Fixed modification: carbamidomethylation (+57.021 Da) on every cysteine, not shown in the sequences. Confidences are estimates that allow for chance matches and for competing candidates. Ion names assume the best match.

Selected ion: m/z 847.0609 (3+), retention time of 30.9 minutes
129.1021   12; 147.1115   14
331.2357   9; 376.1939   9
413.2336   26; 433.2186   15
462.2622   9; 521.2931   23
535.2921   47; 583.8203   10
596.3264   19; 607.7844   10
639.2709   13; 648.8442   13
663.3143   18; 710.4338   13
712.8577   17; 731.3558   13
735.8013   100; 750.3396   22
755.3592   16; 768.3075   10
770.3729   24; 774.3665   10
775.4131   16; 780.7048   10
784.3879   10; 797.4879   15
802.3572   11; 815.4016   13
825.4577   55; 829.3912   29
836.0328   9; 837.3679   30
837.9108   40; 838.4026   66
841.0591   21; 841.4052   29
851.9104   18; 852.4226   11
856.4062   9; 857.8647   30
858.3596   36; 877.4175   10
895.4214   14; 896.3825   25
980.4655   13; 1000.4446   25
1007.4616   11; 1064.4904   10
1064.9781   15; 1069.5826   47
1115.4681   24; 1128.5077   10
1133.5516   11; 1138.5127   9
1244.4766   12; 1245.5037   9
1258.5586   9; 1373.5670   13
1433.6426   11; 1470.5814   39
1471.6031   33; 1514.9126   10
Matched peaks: 376.1939 y4, 413.2336 b7++, 433.2186 y5, 535.2921 b9++, 583.8203 b10++, 663.3143 y7, 710.4338 b6, 712.8577 b12++, 735.8013 y14++, 750.3396 y8, 770.3729 b13++, 825.4577 b7, 837.3679 y9, 841.0591 parent-H2O+++, 851.9104 b14++, 857.8647 y16++, 858.3596 y16++ iso1, 895.4214 b15++, 980.4655 b17-H2O++, 1000.4446 y10, 1069.5826 b9, 1115.4681 y11, 1373.5670 y13, 1470.5814 y14
Proposed peptide: RKSPLQDPFPEEDYSSTEGSGGR
Estimated confidence: near certain
Lower-ranked matches: none close
Molecular formula: C107H163N31O41 | Calculated monoisotopic mass: 2538.1623 Da | Precursor mass error: -0.6 ppm | Precursor neutral mass: 2538.161 Da | Order not shown by the fragments: R1-Q6, P8-F9, T17-E18, S20-R23

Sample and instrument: The sample: run type: standard. Fragmentation | HCD. Sample: chemically synthesised peptides.